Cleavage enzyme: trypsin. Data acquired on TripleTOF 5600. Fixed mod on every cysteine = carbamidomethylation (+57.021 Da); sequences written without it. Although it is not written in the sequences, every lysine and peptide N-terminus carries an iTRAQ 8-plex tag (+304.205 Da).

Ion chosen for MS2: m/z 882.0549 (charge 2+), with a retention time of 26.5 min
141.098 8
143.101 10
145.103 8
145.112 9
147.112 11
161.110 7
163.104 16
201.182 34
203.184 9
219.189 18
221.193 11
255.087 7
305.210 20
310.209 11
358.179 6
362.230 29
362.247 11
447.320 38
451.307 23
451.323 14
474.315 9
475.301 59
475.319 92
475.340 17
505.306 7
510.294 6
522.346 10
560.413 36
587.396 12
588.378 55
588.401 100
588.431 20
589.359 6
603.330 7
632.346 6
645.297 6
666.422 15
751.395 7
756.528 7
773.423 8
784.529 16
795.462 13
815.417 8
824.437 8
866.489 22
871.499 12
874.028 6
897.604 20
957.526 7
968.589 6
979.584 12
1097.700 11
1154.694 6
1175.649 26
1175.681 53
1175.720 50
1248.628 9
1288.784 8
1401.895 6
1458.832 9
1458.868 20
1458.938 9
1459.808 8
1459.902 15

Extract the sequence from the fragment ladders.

Precursor neutral mass is 1762.095 Da (m/z 882.0549, charge state 2+).

y ions read from the C-terminal end; the starting point is water plus a proton (19.018):
y1 451.323: +432.305 = K(+304.21)
y2 522.346: +71.023 = A
y(n) 795.462: +273.116 = possibly C(+57.02) + L/I, or S + W (order not shown)
y(n) 866.489: +71.027 = A
y(n) 979.584: +113.095 = L/I
y(n) 1288.784: +309.200 = an unassigned stretch
Between the last y ion and the whole peptide (MH+): 474.32 = possibly A + V, or G + L/I, after taking off the terminal +304.21 (order not shown)

Stepping through the b ions from the N-terminus, beginning from a proton (1.007):
b1 362.230: +361.223 = G with the terminal +304.21
b2 475.319: +113.089 = L/I
b3 588.401: +113.082 = L/I
b5 784.529: +196.128 = possibly P + V (order not shown)
b6 897.604: +113.075 = L/I
b8 1097.700: +200.096 = possibly A + E (order not shown)

From b 1097.700, y 795.462 and the neutral mass: 129.05 = E
From b 1097.700, y 522.346 and the neutral mass: 144.06 = possibly G + S (order not shown)

So far the sequence reads GLL{196.128}LAE{144.06}AK, with masses in place of the unread parts. Mass does not tell L from I, so L stands for either.

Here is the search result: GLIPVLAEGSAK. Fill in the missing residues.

PV weighs 196.121, for the gap of 196.128.
GS weighs 144.053, for the gap of 144.06.
The whole peptide comes to 1762.081 Da, against 1762.095 measured.

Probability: 0.99
Peak annotations:
ion	m/z
b1+	362.230
a2+	447.320
y1+	451.323
b2+	475.319
internal PVLAE	510.294
y2+	522.346
a3+	560.413
b3+	588.401
a5+	756.528
b5+	784.529
y5+	795.462
y6+	866.489
b6+	897.604
y7+	979.584
b8+	1097.700
b9+	1154.694
y9+	1175.681
y10+	1288.784